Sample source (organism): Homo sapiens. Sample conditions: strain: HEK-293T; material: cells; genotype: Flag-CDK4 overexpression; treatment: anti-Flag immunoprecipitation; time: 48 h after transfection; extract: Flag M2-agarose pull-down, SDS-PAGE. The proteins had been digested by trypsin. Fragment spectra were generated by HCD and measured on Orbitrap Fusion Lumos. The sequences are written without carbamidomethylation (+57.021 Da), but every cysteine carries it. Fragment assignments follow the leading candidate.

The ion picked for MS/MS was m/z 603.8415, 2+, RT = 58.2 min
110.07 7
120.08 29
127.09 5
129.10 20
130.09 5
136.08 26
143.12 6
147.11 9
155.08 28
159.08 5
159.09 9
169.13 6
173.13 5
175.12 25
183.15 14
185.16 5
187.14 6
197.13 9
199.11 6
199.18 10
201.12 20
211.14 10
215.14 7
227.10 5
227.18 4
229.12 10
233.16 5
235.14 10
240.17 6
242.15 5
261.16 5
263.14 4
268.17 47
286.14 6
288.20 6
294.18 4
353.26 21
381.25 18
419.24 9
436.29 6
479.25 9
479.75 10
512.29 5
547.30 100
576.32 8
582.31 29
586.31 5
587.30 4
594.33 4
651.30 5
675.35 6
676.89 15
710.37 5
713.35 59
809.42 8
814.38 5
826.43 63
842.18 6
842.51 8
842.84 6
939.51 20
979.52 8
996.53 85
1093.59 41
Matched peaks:
127.09  internal PG-CO
136.08  imm. Y
155.08  internal PG
175.12  y1
183.15  a2
199.18  internal LL-CO
211.14  b2
227.18  internal LL
240.17  a3
268.17  b3
288.20  y2
353.26  a4
381.25  b4
419.24  y3
547.30  y9²⁺
582.31  y4
675.35  internal PGLLMY
713.35  y5
826.43  y6
939.51  y7
996.53  y8
1093.59  y9
Possible peptides:
1. IPGLLMYMIR [99%]
Modified residues: none | Monoisotopic mass: 1205.6665 Da | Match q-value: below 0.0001 | Organism: Homo sapiens | Precursor neutral mass: 1205.668 Da